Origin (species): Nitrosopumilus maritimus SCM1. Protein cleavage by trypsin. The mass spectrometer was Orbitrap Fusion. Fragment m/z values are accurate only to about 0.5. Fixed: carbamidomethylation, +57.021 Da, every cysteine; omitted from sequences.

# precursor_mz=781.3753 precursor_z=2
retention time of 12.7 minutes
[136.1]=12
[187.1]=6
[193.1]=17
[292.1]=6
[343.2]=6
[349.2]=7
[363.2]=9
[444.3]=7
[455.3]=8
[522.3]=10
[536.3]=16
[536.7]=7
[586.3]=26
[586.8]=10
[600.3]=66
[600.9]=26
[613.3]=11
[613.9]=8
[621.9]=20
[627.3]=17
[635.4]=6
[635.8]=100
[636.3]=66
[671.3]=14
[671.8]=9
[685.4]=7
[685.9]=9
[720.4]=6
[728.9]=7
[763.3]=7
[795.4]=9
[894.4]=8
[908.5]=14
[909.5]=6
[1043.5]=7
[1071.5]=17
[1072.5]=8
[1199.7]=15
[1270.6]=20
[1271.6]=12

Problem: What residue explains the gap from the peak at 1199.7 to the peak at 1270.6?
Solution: A difference of 70.9 is observed; it matches alanine (A), residue mass 71.0.

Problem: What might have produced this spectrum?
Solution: VGGYSGHHLYQAVSS, probability 0.99

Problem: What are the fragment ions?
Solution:
| m/z | ion |
|---|---|
| 635.8 | b12^2+ |
| 600.3 | b11^2+ |
| 1270.6 | b12 |
| 193.1 | y2 |
| 1071.5 | b10 |
| 536.3 | b10^2+ |
| 1199.7 | b11 |
| 908.5 | b9 |
| 1271.6 | b12 isotope |
| 136.1 | imm Y |
| 363.2 | y4 |
| 795.4 | b8 |
| 1072.5 | b10 isotope |
| 728.9 | b14^2+ |
| 685.4 | b13^2+ |
| 1043.5 | a10 |
| 349.2 | a4 |
| 909.5 | b9 isotope |
| 292.1 | y3 |

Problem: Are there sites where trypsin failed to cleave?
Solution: No missed sites.

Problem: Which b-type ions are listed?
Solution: b8, b9, b10, b11, b12, b13 and b14.